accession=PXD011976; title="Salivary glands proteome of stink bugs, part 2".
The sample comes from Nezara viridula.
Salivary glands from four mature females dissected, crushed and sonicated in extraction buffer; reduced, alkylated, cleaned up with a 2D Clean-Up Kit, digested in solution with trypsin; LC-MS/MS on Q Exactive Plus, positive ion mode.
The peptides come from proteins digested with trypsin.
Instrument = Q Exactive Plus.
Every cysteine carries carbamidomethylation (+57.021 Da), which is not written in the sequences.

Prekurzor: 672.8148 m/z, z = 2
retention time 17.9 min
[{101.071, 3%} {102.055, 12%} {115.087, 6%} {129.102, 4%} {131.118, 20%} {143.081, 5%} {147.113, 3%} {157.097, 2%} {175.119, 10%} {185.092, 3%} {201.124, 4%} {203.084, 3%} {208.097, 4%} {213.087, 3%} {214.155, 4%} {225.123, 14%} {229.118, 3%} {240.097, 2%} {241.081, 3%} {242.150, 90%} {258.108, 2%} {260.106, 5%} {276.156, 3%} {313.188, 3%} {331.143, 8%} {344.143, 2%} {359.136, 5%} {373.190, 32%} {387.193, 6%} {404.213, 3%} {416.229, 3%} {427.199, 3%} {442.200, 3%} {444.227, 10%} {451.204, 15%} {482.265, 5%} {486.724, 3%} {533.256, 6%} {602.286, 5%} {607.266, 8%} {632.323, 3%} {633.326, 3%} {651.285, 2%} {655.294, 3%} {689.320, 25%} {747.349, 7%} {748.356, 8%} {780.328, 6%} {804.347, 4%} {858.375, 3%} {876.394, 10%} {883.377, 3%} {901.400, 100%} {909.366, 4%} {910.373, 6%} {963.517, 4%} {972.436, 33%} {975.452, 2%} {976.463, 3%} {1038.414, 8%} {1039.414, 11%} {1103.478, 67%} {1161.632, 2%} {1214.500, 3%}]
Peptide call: IQMAPDSGGTPDR
How sure: almost certain, 99%
Modifications: none
Chemical formula: C54H89N17O21S
Monoisotopic mass: 1343.6140 Da
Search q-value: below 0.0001
Species: Nezara viridula
Measured neutral mass: 1343.615 Da
Order taken from the database: I1-Q2, G8-D12
Fragment annotation:
101.071  Imm-Q
175.119  y1
185.092  int PD-CO
203.084  int MA
213.087  int PD
214.155  a2
225.123  b2-NH3
242.150  b2
260.106  int QM
331.143  int QMA
373.190  b3
416.229  a4
427.199  b4-NH3
442.200  y9-H2O^2+
444.227  b4
451.204  y9^2+
486.724  y10^2+
602.286  y6
607.266  y12-H2O^2+
689.320  y7
804.347  y8
901.400  y9
972.436  y10
1103.478  y11
1214.500  y12-NH3